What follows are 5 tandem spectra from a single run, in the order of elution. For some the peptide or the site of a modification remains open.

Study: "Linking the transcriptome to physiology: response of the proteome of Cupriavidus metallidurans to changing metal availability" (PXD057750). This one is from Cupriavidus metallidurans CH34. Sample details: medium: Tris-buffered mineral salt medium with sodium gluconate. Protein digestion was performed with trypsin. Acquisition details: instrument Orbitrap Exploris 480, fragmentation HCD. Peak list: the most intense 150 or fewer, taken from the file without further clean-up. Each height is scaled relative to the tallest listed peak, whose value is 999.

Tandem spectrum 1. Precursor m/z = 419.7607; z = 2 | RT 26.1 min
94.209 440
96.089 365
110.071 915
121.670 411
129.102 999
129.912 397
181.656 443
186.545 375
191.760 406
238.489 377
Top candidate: KLPPEVR [unlikely]
Labelled peaks: none made

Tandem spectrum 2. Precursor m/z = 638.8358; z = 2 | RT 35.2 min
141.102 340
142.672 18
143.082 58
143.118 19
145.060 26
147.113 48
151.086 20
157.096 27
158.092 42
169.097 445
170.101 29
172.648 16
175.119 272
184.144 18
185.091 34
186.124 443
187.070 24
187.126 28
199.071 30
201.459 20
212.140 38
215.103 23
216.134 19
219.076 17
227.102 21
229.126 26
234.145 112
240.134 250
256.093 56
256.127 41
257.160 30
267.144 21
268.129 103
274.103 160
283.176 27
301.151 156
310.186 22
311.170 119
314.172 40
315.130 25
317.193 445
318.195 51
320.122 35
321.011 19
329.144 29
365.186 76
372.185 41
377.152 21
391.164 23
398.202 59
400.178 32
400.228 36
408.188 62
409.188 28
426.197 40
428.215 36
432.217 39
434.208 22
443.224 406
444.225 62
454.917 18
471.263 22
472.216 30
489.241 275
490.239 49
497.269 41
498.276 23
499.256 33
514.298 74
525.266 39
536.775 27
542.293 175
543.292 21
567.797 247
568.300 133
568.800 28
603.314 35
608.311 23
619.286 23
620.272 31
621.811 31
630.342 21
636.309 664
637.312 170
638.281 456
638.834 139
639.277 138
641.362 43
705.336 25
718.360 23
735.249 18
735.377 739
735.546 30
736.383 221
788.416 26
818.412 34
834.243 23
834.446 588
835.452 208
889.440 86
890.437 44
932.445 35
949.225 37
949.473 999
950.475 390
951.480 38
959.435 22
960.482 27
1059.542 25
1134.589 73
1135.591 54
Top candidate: AAK(cam)DVVFGDAAR [likely]
Labelled peaks:
949.473 y9
735.377 y7
636.309 y6
834.446 y8
317.193 y3
443.224 b4
950.475 y9 isotope
489.241 y5
175.119 y1
567.797 y10 2+
736.383 y7 isotope
835.452 y8 isotope
542.293 b5
637.312 y6 isotope
301.151 internal K(cam)D
638.834 precursor 2+
568.300 y10 2+ isotope
311.170 b3-NH3
514.298 a5
1134.589 y10
444.225 b4 isotope
143.082 b2
1135.591 y10 isotope
318.195 y3 isotope
641.362 b6
158.092 y1-NH3
372.185 internal AK(cam)D
426.197 b4-NH3
314.172 internal DVV
525.266 b5-NH3
432.217 y4
951.480 y9 2nd isotope
603.314 y11 2+
932.445 y9-NH3
320.122 internal FGD
257.160 internal AK(cam)
472.216 y5-NH3
568.800 y10 2+ 2nd isotope
960.482 b9
229.126 y2-NH3
315.130 internal GDAA
187.070 internal DA
391.164 internal FGDA
619.286 y6-NH3
215.103 internal DV
310.186 b3-H2O
543.292 b5 isotope

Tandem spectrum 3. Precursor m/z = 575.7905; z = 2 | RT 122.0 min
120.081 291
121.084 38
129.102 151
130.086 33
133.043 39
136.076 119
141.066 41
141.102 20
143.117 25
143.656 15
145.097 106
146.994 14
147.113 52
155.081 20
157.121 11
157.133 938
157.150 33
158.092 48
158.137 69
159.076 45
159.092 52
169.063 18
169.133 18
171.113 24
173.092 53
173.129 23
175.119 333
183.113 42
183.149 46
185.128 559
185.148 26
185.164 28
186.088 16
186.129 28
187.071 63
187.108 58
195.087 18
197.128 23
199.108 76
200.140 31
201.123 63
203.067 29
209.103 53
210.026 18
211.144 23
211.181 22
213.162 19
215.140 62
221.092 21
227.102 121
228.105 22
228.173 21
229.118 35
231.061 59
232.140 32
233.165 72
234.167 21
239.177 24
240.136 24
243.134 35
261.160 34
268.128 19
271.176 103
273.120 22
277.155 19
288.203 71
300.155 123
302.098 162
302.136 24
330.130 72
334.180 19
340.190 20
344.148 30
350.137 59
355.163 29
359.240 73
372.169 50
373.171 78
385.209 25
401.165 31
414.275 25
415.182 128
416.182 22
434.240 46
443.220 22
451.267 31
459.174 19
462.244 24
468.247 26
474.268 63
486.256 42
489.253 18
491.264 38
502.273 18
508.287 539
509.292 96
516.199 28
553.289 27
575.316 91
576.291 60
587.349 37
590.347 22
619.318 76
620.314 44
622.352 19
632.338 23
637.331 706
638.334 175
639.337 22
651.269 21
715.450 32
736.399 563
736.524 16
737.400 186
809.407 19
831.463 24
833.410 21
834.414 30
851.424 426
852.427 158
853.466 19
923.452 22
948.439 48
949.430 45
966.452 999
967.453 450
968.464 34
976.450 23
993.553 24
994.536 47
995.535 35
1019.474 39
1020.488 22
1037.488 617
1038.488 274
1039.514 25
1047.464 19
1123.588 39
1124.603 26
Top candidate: LADDVEGYLR [confident]
Modifications: none | Bond coverage: 9 of 9 | Taxon: Cupriavidus metallidurans | Termini: one end was not made by the enzyme
Labelled peaks:
966.452 y8
157.133 a2
637.331 y5
1037.488 y9
736.399 y6
185.128 b2
508.287 y4
967.453 y8 isotope
851.424 y7
175.119 y1
1038.488 y9 isotope
737.400 y6 isotope
638.334 y5 isotope
302.098 internal ADD
852.427 y7 isotope
415.182 b4
300.155 b3
136.076 immonium Y
271.176 y2-NH3
509.292 y4 isotope
619.318 y5-H2O
330.130 internal DDV
288.203 y2
158.137 a2 isotope
201.123 internal VE-CO
187.071 internal AD
231.061 internal DD
350.137 internal EGY
158.092 y1-NH3
948.439 y8-H2O
434.240 y3-NH3
159.076 internal AD-CO
949.430 y8-NH3
1019.474 y9-H2O
491.264 y4-NH3
229.118 internal VE
968.464 y8 2nd isotope
401.165 internal ADDV
451.267 y3
203.067 internal DD-CO
639.337 y5 2nd isotope
416.182 b4 isotope
221.092 internal GY
833.410 y7-H2O
277.155 internal YL
459.174 internal DDVE

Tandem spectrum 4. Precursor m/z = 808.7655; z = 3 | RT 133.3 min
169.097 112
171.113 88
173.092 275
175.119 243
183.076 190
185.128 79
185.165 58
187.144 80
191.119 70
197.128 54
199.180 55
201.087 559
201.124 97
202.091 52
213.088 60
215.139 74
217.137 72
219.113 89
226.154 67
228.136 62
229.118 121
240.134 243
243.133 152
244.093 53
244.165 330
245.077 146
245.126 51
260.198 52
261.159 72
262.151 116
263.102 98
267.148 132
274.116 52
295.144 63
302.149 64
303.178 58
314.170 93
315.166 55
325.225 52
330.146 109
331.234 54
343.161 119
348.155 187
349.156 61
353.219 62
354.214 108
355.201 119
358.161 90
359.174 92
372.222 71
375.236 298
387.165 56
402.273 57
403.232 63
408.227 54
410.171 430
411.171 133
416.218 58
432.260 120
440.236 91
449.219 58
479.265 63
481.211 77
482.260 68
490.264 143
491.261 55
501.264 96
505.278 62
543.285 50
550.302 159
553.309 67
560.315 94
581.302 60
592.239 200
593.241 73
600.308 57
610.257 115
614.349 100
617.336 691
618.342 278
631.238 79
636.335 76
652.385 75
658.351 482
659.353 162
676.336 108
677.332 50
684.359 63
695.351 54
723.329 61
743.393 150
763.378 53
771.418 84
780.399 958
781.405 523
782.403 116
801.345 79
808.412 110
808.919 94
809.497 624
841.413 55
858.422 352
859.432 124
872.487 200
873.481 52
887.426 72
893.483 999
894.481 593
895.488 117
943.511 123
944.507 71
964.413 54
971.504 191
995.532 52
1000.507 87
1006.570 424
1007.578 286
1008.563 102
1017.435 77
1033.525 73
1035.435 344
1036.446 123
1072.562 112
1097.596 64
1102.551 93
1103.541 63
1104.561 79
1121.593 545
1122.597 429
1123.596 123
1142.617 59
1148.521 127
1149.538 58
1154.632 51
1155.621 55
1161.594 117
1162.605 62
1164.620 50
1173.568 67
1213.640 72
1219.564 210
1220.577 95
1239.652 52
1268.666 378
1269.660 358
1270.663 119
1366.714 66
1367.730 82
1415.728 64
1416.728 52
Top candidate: VMQDGASVVLPAALEATLPAN(deam)TVR [probable]
Modifications: deamidation on N21 | Bond coverage: 12 of 23 | Taxon: Cupriavidus metallidurans
Labelled peaks:
658.351 y6
375.236 y3
175.119 y1
872.487 y8
659.353 y6 isotope
490.264 y4
859.432 a9
943.511 y9
1072.562 y10
359.174 b3
1000.507 b10
887.426 b9
944.507 y9 isotope
1097.596 y22 2+
1239.652 b13
543.285 y5-H2O

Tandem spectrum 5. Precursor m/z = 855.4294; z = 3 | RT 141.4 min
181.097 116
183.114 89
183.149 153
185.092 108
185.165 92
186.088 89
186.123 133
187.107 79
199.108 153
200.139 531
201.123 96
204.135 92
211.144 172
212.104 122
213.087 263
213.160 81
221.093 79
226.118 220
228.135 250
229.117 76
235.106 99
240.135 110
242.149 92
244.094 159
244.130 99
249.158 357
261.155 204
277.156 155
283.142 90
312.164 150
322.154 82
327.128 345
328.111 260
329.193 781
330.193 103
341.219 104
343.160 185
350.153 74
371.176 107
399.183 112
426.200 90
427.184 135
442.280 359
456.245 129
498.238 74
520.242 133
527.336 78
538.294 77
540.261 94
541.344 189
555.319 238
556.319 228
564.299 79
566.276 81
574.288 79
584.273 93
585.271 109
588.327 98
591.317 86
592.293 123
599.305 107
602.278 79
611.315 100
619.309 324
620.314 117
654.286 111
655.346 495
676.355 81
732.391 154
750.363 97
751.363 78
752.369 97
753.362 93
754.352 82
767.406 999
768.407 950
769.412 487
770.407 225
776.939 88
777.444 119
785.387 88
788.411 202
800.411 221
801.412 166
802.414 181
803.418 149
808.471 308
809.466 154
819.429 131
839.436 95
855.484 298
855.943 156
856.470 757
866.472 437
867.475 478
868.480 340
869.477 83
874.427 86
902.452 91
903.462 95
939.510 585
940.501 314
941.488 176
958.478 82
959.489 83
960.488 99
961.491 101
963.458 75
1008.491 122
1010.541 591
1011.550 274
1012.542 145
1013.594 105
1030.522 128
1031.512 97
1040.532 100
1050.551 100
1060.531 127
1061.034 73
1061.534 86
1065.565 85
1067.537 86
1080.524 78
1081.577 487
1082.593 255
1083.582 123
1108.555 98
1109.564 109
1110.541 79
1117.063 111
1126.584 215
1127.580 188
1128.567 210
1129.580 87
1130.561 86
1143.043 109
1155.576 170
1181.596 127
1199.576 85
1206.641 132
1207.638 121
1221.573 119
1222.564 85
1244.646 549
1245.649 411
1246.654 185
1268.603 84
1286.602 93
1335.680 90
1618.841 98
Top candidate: YIDQVIGGTNC(cam)VYAAMN(-nh3)GLVLPGR [likely]
Labelled peaks:
329.193 y3
1010.541 y10
939.510 y9
1244.646 y12
1081.577 y11
1245.649 y12 isotope
442.280 y4
249.158 a2
619.309 b5
808.471 y8
1011.550 y10 isotope
228.135 internal IGG
541.344 y5
343.160 internal DQV
1246.654 y12 2nd isotope
277.156 b2
732.391 b6
312.164 y3-NH3
520.242 b4
456.245 internal IDQV
1221.573 b11
620.314 b5 isotope
341.219 internal QVI
330.193 y3 isotope
752.369 y14 2+
591.317 a5
602.278 b5-NH3